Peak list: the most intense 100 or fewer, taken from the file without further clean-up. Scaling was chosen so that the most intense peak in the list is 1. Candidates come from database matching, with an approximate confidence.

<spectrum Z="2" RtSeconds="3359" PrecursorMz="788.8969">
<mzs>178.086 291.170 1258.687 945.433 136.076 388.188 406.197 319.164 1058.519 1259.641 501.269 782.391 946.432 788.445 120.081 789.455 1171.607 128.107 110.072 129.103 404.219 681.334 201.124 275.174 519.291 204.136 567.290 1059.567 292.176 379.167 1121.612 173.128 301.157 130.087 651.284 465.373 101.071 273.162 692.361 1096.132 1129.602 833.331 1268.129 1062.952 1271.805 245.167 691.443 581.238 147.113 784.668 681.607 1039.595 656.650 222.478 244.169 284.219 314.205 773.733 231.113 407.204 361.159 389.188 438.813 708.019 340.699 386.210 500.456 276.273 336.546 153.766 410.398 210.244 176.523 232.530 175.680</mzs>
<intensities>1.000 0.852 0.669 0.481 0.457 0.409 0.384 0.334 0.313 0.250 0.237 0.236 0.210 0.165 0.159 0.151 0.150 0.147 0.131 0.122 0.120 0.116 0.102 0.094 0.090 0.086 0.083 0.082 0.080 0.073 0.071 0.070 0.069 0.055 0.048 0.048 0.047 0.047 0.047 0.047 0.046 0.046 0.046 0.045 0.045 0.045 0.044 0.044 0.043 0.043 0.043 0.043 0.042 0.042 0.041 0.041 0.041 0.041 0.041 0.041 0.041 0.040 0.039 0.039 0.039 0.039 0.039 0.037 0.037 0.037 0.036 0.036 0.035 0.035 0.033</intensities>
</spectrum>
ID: (ac)-YISLIYTNYEAGK (secure)
Molecular formula: C74H109N15O23
Theoretical neutral mass: 1575.7821 Da
Precursor mass error: -1.8 ppm
Taxon: Homo sapiens
Measured neutral mass: 1575.779 Da
Assigned peaks: 147.113 = y1 +K | 204.136 = y2 +G | 275.174 = y3 +A | 404.219 = y4 +E | 567.290 = y5 +Y | 681.334 = y6 +N | 945.433 = y8 +YT | 1058.519 = y9 +I | 1171.607 = y10 +L | 319.164 = b2 +(ac)-YI | 406.197 = b3 +S | 519.291 = b4 +L | 129.103 = y1-H2O | 130.087 = y1-NH3 | 386.210 = y4-H2O | 301.157 = b2-H2O | 388.188 = b3-H2O | 501.269 = b4-H2O | 178.086 = a1 | 291.170 = a2 | 173.128 = IS-CO internal | 201.124 = IS internal | 136.076 = imm Y | 292.176 = a2 isotope | 389.188 = b3-H2O isotope | 407.204 = b3 isotope | 946.432 = y8 isotope

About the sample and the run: The sample analysed here came from Homo sapiens. The proteins underwent trypsin digestion. Tandem mass spectra were obtained by HCD.